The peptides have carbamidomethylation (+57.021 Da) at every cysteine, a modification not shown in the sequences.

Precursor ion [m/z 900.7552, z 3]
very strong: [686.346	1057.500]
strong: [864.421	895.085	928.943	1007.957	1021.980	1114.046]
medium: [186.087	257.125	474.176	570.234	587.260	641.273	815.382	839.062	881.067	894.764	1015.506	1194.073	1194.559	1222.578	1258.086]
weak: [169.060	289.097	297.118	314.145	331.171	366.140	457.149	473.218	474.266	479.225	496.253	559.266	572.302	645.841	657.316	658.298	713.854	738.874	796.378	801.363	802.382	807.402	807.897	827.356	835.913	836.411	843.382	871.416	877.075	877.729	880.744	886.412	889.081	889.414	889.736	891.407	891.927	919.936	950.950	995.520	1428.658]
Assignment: ANAGCIAWEGGHGEFKLTDPDEVAR [secure]
Precursor error: +1.5 ppm; Matched intensity: 83%; Bonds covered: 19 of 24; Measured neutral mass: 2699.244 Da; Order not fixed by the main ion series: L17-T18, P20-D21, E22-R25
Peak assignments: {"169.060": "b2-NH3+", "186.087": "b2+", "257.125": "b3+", "289.097": "int(AGC)", "297.118": "b4-NH3+", "314.145": "b4+", "457.149": "b5-NH3+", "474.176": "b5+", "474.266": "y4+", "559.266": "a6+", "570.234": "b6-NH3+", "572.302": "y10++", "587.260": "b6+", "641.273": "b13++", "645.841": "y11++", "658.298": "b7+", "686.346": "y6+", "738.874": "y13++", "801.363": "y7+", "807.402": "y14++", "807.897": "y14++ isotope", "815.382": "y22+++", "827.356": "b8-NH3+", "835.913": "y15++", "836.411": "y15++ isotope", "839.062": "y23+++", "843.382": "b16++", "864.421": "y16++", "877.075": "y24+++", "891.407": "b17-NH3++", "895.085": "prec-NH3+++", "919.936": "y17-H2O++", "928.943": "y17++", "1007.957": "b19++", "1015.506": "y9+", "1021.980": "y18++", "1057.500": "y19++", "1114.046": "y20++", "1194.073": "y21++", "1222.578": "y22++", "1258.086": "y23++"}

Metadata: Conditions of this sample: run type: standard. The fragments were produced by HCD. The peptides are synthetic standards.